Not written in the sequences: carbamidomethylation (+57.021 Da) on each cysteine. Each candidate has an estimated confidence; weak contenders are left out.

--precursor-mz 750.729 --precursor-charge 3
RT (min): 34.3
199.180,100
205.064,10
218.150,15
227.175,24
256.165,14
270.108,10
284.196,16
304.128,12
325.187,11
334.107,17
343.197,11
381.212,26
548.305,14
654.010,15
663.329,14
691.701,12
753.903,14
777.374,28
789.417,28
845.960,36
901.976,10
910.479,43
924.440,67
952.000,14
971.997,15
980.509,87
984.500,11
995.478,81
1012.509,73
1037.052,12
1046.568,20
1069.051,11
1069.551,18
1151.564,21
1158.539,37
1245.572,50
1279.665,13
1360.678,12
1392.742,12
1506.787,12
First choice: ILGM(+15.99)ELANLKEERNEIYAK (high)
PTMs: oxidation on M4 | Molecular formula: C98H164N26O32S | Theoretical neutral mass: 2249.1726 Da | Matched intensity: 56% | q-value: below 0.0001 | From protein: Chaperone protein ClpB (clpB, A5FED1) | Position in protein: 438-456 | Organism: Flavobacterium johnsoniae | Measured neutral mass: 2249.165 Da
Peak annotations: 218.15 (y_2), 381.21 (y_3), 1151.56 (y_9), 1279.67 (y_10), 1392.74 (y_11), 1506.79 (y_12), 753.90 (y_12++), 789.42 (y_13++), 845.96 (y_14++), 910.48 (y_15++), 1012.51 (y_17++), 1069.05 (y_18++), 227.18 (b_2), 284.20 (b_3), 980.51 (y_17-CH4SO++), 1037.05 (y_18-CH4SO++), 199.18 (a_2), 205.06 (int GM(+15.99)), 334.11 (int GM(+15.99)E), 1069.55 (y_18++ iso1)

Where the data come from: This sample is of Flavobacterium johnsoniae UW101 origin. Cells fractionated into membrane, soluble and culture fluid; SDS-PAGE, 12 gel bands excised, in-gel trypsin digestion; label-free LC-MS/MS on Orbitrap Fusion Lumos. Proteolytic enzyme: trypsin. The peptides were measured on Orbitrap Fusion Lumos.